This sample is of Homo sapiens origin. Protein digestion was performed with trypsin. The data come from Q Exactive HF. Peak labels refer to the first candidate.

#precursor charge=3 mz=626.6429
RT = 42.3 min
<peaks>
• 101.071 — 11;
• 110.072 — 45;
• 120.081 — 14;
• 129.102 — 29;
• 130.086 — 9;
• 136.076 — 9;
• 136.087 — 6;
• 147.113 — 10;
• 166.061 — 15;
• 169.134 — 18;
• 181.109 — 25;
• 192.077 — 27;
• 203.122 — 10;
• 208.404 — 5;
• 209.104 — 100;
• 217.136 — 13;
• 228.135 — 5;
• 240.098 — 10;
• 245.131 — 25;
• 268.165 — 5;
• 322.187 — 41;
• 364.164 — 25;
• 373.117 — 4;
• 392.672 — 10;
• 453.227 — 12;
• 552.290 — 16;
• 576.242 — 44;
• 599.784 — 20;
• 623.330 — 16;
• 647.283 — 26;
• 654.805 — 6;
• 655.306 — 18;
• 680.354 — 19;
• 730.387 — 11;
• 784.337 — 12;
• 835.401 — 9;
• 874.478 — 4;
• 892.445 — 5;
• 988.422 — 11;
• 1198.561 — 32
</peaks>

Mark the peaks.
147.113 = y1 +K, 364.164 = y3 +C(cam)G, 240.098 = y4²⁺ +D, 576.242 = y5 +P, 647.283 = y6 +A, 784.337 = y7 +H, 392.672 = y7²⁺, 988.422 = y9 +GF, 1198.561 = y11 +PL, 599.784 = y11²⁺, 835.401 = y15²⁺, 209.104 = b2 +AH, 322.187 = b3 +L, 453.227 = b4 +M, 552.290 = b5 +V, 680.354 = b6 +Q, 129.102 = y1-H2O, 130.086 = y1-NH3, 654.805 = y12-H2O²⁺, 655.306 = y12-NH3²⁺, 181.109 = a2, 217.136 = int. LM-CO, 228.135 = int. VQ, 245.131 = int. LM, 268.165 = int. PLG, 373.117 = int. PDC(cam), 623.330 = int. PLGFHA, 101.071 = immonium Q, 110.072 = immonium H, 120.081 = immonium F

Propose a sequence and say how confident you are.
AHLMVQPLGFHAPDC(cam)GK
Chance of being right: 99%